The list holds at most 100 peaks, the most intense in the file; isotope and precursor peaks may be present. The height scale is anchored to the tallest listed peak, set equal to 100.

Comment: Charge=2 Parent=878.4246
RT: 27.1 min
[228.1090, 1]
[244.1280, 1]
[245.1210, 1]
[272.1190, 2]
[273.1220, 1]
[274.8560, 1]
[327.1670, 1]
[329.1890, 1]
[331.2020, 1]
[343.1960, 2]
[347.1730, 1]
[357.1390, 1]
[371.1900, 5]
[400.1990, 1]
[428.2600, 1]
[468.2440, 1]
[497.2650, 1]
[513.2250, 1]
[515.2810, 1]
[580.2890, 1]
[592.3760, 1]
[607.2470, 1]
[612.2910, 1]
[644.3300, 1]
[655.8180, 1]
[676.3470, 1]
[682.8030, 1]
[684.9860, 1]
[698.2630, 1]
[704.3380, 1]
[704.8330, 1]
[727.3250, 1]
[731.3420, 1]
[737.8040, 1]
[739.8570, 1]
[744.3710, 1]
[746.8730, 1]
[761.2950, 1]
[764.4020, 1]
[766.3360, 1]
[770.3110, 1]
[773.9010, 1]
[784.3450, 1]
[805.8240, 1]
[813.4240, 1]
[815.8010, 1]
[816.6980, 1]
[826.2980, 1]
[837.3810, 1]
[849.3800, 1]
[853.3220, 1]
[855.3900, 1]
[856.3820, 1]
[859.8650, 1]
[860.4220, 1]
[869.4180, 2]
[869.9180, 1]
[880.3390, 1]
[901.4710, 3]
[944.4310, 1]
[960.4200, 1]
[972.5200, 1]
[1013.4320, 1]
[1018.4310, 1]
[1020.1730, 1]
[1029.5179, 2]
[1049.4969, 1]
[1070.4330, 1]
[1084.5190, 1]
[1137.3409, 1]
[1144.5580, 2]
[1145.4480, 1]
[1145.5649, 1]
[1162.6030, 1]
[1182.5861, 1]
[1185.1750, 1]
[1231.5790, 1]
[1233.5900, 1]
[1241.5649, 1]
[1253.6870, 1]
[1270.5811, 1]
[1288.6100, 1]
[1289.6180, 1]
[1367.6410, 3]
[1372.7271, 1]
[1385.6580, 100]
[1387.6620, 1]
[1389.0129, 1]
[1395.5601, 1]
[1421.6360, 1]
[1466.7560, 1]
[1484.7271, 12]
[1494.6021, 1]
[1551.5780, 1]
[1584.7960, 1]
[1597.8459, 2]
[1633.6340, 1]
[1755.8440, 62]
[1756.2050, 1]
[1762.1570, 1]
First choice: N[+0.9840]GVVPGSDGAGTVESVGPR
Chance of being right: 85%
Chemical formula: C72H118N22O29
Backbone bonds with an ion: 13 of 18
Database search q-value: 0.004
From protein: Enoyl reductase (ER) domain-containing protein (PDIGIT_LOCUS1885, A0A9W4U467)
Location: 63-81
Order taken from the database: N1-V3, G11-T12, G17-R19
Fragment matches:
a3	244.13
b3	272.12
b3 isotope	273.12
y3	329.19
a4	343.20
int(PGSD)	357.14
b4	371.19
y4	428.26
b5	468.24
y5	515.28
b7	612.29
y6	644.33
b8	727.33
b9-H2O	766.34
b9	784.35
b10-H2O	837.38
b10	855.39
p-H2O^2+	869.42
p-H2O^2+ isotope	869.92
y9	901.47
y10	972.52
b12	1013.43
y11	1029.52
y12	1144.56
y12 isotope	1145.56
y13	1231.58
b14	1241.56
y14-H2O	1270.58
y14	1288.61
y15-H2O	1367.64
y15	1385.66
y16	1484.73
p	1755.84

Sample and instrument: This one is from Periconia digitata. Sample details: strain: Y3 (CNCM I-4278); material: mycelium. Digestion protease: trypsin. Run on timsTOF Pro.